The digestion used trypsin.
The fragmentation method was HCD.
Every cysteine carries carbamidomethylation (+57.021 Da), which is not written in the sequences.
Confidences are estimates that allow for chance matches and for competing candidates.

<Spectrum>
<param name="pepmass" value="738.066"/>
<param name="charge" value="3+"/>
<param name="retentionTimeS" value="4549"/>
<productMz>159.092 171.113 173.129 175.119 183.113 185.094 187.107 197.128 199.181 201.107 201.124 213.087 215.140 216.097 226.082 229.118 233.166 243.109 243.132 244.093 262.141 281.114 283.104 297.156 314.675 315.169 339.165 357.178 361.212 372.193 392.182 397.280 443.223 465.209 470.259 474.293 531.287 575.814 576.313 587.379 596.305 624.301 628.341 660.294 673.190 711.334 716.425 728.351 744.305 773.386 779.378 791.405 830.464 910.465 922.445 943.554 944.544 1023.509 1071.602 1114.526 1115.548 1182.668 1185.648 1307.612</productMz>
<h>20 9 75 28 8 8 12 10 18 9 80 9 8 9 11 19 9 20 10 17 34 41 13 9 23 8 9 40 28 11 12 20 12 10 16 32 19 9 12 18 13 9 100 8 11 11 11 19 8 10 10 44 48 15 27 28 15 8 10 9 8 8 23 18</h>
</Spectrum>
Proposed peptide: SIGNAGLDISVNQLNEIIVDK (98%)
Modifications: none; Molecular formula: C95H162N26O34; Theoretical neutral mass: 2211.1747 Da; Explained intensity: 45%; Backbone bonds with an ion: 13 of 20; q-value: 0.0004
What each peak is:
* 262.14 = y(2)+
* 361.21 = y(3)+
* 474.29 = y(4)+
* 587.38 = y(5)+
* 716.43 = y(6)+
* 830.46 = y(7)+
* 943.55 = y(8)+
* 1071.60 = y(9)+
* 1185.65 = y(10)+
* 201.12 = b(2)+
* 372.19 = b(4)+
* 443.22 = b(5)+
* 728.35 = b(8)+
* 183.11 = b(2)-H2O+
* 596.31 = b(7)-NH3+
* 711.33 = b(8)-NH3+
* 910.47 = b(10)-H2O+
* 173.13 = a(2)+
* 243.11 = GNA internal
* 339.17 = LNE-H2O internal
* 357.18 = LNE internal
* 470.26 = LNEI internal